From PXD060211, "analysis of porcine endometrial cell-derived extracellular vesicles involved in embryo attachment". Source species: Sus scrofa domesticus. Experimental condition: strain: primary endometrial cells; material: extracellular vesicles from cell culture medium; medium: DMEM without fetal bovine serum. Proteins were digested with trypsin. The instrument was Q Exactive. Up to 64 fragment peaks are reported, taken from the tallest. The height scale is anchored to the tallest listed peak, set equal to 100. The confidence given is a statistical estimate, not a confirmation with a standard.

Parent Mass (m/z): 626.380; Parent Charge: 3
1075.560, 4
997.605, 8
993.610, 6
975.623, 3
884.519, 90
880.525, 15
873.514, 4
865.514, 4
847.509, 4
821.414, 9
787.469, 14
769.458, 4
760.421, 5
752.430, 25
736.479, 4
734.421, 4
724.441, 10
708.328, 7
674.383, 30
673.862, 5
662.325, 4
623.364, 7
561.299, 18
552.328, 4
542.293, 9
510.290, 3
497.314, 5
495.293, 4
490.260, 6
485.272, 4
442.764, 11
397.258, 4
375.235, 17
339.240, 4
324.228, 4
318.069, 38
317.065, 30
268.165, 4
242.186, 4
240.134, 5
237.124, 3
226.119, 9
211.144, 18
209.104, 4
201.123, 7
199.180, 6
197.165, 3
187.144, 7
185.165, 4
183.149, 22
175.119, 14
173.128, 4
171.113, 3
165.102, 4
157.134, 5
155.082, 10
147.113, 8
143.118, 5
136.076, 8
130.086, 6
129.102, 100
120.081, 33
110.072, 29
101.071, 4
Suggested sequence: KEGGLGPLKIPLLADVTR, 0.99
Mods: none | Molecular formula: C85H149N23O24 | Calculated mass: 1876.1146 Da | Matched intensity: 40% | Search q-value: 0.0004 | Neutral mass: 1876.118 Da | Stretches of unproven order: K1-L5, P7-L8, V16-T17
Fragment matches:
| m/z | ion |
|---|---|
| 175.119 | y1 |
| 237.124 | y4-NH3++ |
| 240.134 | b2-H2O |
| 268.165 | internal-LGP |
| 324.228 | internal-IPL |
| 339.240 | internal-PLK |
| 375.235 | y3 |
| 442.764 | y8++ |
| 485.272 | b5 |
| 490.260 | y4 |
| 510.290 | internal-PLLAD |
| 542.293 | b6 |
| 561.299 | y5 |
| 674.383 | y6 |
| 734.421 | b8-H2O |
| 752.430 | b8 |
| 769.458 | y7-H2O |
| 787.469 | y7 |
| 880.525 | b9 |
| 884.519 | y8 |
| 993.610 | b10 |
| 997.605 | y9 |